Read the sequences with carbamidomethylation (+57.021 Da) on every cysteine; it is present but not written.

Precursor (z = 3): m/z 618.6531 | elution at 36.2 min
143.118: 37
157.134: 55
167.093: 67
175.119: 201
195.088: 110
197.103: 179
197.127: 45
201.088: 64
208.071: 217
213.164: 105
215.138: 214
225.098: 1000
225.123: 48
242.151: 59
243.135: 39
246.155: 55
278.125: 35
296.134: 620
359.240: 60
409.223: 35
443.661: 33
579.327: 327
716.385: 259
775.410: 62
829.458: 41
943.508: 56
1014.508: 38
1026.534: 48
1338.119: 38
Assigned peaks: 167.093: int(HG-CO) | 175.119: y1 | 195.088: int(HG) | 197.103: a2 | 225.098: b2 | 242.151: int(AIG) | 246.155: y2 | 278.125: b3-H2O | 296.134: b3 | 359.240: y3 | 409.223: b4 | 579.327: b6 | 716.385: y6 | 829.458: y7 | 943.508: y8
Candidates: {"SHAIGLGQM(ox)NLHGYLAR": "99%"}
Molecular formula: C80H128N26O23S | Precursor error: +0.4 ppm | Matched intensity: 75% | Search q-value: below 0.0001 | Order taken from the database: S1-H2, G5-L6, G7-M9, H12-Y14

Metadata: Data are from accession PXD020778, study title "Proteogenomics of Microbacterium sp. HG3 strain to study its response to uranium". Taxon: Microbacterium sp. Experimental condition: strain: HG3. Digestion enzyme: trypsin. Instrument used: Q Exactive HF.